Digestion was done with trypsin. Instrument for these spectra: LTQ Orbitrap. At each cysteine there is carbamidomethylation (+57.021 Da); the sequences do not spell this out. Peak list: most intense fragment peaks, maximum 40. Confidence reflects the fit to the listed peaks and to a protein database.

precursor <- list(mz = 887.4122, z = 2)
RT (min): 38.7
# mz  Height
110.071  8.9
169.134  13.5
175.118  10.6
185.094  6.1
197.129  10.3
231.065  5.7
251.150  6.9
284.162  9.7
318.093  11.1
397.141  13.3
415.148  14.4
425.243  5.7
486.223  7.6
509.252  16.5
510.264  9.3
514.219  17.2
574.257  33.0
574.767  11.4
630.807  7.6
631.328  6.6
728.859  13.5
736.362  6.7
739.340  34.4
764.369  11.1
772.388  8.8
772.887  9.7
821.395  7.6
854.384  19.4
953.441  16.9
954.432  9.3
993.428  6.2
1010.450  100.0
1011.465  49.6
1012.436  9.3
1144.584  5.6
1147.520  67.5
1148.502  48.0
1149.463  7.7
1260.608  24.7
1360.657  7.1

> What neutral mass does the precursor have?
The neutral mass is 1772.810 Da, from (m/z − 1.00728) × 2.

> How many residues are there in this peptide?
16 amino acid residues.

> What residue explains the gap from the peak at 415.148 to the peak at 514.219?
Subtraction gives 99.071, which matches the residue mass of valine (V) (99.068).

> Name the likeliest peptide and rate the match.
DDSPVLHGVDTEGYNR 99%

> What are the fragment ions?
y1 (175.118) | y4 (509.252) | y6 (739.340) | y7 (854.384) | y8 (953.441) | y9 (1010.450) | y10 (1147.520) | y10 2+ (574.257) | y11 (1260.608) | y11 2+ (630.807) | y13 2+ (728.859) | y14 2+ (772.388) | b2 (231.065) | b3 (318.093) | b4 (415.148) | b5 (514.219) | b7 (764.369) | b8 (821.395) | y9-NH3 (993.428) | b4-H2O (397.141) | a5 (486.223) | int PV-CO (169.134) | int SP (185.094) | int PV (197.129) | int LH (251.150) | int SPV (284.162) | imm H (110.071) | y14 2+ iso1 (772.887)

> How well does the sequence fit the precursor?
From the calculated m/z, 887.4056, an error of +7.5 ppm follows.

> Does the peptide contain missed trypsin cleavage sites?
Missed sites: 0.

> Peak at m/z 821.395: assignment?
m/z 821.395 is b8: the first 8 residues (DDSPVLHG), charge 1+.

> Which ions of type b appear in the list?
b2, b3, b4, b5, b7 and b8.